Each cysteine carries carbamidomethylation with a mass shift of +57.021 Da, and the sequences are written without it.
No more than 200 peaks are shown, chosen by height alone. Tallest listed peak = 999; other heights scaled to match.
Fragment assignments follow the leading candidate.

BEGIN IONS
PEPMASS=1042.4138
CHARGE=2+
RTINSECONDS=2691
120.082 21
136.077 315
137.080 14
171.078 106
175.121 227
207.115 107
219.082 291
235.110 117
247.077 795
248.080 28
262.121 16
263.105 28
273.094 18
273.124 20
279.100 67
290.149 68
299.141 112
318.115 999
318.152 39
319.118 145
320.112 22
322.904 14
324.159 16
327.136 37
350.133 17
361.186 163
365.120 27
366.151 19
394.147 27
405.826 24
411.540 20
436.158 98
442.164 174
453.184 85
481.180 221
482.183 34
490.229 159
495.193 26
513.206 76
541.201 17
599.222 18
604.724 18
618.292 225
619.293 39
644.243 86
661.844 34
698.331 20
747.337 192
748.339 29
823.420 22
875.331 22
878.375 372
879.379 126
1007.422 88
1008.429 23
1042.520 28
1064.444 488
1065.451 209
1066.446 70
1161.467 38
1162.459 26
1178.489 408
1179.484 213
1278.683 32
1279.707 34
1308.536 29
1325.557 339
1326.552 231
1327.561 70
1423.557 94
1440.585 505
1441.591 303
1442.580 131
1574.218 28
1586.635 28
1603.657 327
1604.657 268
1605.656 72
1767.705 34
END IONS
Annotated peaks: 120.082 is imm. F, 136.077 is imm. Y, 137.080 is imm. Y+i, 175.121 is y1, 207.115 is int. AY-CO, 219.082 is a2, 235.110 is int. AY, 247.077 is b2, 248.080 is b2+i, 262.121 is int. FN, 263.105 is int. DF, 273.124 is y2-NH3, 279.100 is int. YD, 290.149 is y2, 299.141 is int. YY-CO, 318.115 is b3, 319.118 is b3+i, 327.136 is int. YY, 361.186 is y3, 366.151 is int. MAY, 442.164 is int. YYD, 453.184 is a4, 481.180 is b4, 482.183 is b4+i, 490.229 is y4, 513.206 is int. AYYD, 618.292 is y5, 619.293 is y5+i, 644.243 is b5, 747.337 is y6, 748.339 is y6+i, 878.375 is y7, 879.379 is y7+i, 1007.422 is y8, 1008.429 is y8+i, 1064.444 is y9, 1065.451 is y9+i, 1066.446 is y9+2i, 1161.467 is y10-NH3, 1178.489 is y10, 1179.484 is y10+i, 1308.536 is y11-NH3, 1325.557 is y11, 1326.552 is y11+i, 1327.561 is y11+2i, 1423.557 is y12-NH3, 1440.585 is y12, 1441.591 is y12+i, 1586.635 is y13-NH3, 1603.657 is y13, 1604.657 is y13+i, 1605.656 is y13+2i
Top candidate: DMAYYDFNGEMEQEADR
Estimated confidence: 99%
Elemental formula: C87H122N22O34S2
Intensity explained: 91%
Backbone bonds with an ion: 15 of 16
Protein match: Beta-adducin (ADD2, P35612)
Position in protein: 255-271
Organism: Homo sapiens
Stretches of unproven order: D1-M2

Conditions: Organism: Homo sapiens. Fragmentation type: HCD.